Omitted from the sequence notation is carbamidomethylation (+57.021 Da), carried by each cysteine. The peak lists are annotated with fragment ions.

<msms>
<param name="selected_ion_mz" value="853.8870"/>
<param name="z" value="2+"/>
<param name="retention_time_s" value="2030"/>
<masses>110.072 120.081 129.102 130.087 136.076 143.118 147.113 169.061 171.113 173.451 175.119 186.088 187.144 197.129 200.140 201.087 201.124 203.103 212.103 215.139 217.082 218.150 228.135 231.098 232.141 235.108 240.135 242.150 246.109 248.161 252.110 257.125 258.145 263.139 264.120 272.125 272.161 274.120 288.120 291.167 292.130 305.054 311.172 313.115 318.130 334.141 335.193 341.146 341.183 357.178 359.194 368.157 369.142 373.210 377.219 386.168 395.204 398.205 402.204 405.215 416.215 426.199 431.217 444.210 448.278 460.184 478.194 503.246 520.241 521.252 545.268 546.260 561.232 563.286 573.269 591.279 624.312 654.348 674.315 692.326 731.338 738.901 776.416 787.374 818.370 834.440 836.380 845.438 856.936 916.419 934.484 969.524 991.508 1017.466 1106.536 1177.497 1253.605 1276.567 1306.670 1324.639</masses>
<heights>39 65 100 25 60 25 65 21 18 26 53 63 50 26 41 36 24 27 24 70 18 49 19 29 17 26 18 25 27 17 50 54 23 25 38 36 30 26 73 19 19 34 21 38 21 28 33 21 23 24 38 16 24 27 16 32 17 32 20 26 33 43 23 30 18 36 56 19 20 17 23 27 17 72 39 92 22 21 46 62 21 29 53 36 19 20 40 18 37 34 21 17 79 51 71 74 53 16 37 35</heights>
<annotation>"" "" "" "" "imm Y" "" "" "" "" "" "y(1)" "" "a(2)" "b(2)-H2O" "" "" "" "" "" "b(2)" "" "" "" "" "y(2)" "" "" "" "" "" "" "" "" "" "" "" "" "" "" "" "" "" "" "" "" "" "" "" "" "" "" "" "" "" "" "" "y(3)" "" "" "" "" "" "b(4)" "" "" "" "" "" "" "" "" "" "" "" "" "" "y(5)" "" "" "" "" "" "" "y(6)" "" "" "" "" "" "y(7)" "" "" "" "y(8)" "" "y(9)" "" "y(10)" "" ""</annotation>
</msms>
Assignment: ITTDVCTEYTQYGR
Posterior probability: 0.99
Modifications: only the fixed ones
Calculated monoisotopic mass: 1705.7618 Da
Precursor mass error: -1.3 ppm
Matched intensity: 16%
Bonds covered: 10 of 13
Precursor neutral mass: 1705.759 Da
Peptide ends: one end was not made by the enzyme
Residues the ladder does not order: I1-T2, T3-D4, T10-Q11

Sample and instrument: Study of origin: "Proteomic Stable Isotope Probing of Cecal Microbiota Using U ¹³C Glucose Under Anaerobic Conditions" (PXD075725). Sample conditions: organism: mouse cecal microbiota; treatment: 100% U-13C glucose labelling; medium: deoxygenated M9 medium with 0.3 g/L sodium thioglycolate; setting: anaerobic incubation. Enzyme used for proteolysis: trypsin. MS2 spectra: HCD, acquired on Orbitrap Fusion Lumos.